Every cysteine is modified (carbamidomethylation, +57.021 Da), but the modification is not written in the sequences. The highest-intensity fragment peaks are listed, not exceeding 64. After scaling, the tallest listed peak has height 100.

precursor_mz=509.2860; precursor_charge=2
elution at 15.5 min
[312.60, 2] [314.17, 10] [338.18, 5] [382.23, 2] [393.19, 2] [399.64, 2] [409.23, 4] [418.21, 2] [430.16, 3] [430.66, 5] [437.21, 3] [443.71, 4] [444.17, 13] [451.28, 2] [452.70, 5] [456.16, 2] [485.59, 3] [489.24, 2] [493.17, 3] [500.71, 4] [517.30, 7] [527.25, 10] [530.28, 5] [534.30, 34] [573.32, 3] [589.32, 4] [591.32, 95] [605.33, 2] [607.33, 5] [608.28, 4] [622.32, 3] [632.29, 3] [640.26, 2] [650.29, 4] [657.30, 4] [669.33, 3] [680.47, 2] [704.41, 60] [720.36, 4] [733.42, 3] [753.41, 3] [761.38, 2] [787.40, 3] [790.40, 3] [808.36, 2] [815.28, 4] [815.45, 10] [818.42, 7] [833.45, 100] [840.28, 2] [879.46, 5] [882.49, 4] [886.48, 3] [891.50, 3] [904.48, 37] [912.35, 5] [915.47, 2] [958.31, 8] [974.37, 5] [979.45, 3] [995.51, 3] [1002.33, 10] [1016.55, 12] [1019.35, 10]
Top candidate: LAIEGM[Oxidation]VIR [probable]
Elemental formula: C44H80N12O13S
Calculated mass: 1016.5689 Da
Error: -11.2 ppm
Explained intensity: 50%
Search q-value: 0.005
Observed mass: 1016.557 Da
What each peak is: 314.17 int. AIE | 534.30 y4+ | 591.32 y5+ | 720.36 y6+ | 815.45 y7-H2O+ | 833.45 y7+ | 886.48 y8-H2O+ | 904.48 y8+

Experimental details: Protease used: trypsin. The data come from timsTOF Pro.